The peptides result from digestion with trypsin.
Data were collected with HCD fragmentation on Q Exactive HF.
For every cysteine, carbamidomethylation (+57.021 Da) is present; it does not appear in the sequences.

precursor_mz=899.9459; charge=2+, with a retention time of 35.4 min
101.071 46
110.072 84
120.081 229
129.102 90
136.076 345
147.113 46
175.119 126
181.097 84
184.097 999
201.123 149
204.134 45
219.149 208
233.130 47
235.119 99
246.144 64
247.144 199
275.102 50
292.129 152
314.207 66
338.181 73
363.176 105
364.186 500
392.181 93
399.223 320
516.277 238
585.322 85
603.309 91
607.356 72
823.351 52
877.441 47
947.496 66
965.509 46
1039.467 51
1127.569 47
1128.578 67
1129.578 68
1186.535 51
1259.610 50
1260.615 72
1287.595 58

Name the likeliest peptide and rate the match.
GLK(+100.02)LTFDSSFSPNTGK (prob. 0.99)

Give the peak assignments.
399.223: b3 | 516.277: y5 | 120.081: immonium F | 603.309: y6 | 129.102: y1-H2O | 1039.467: y10 | 1186.535: y11 | 147.113: y1 | 204.134: y2

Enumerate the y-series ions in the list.
y1, y2, y5, y6, y10 and y11.

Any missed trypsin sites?
The peptide contains none.

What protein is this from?
Non-selective voltage-gated ion channel VDAC1 (Vdac1, Q60932), residues 107 to 122.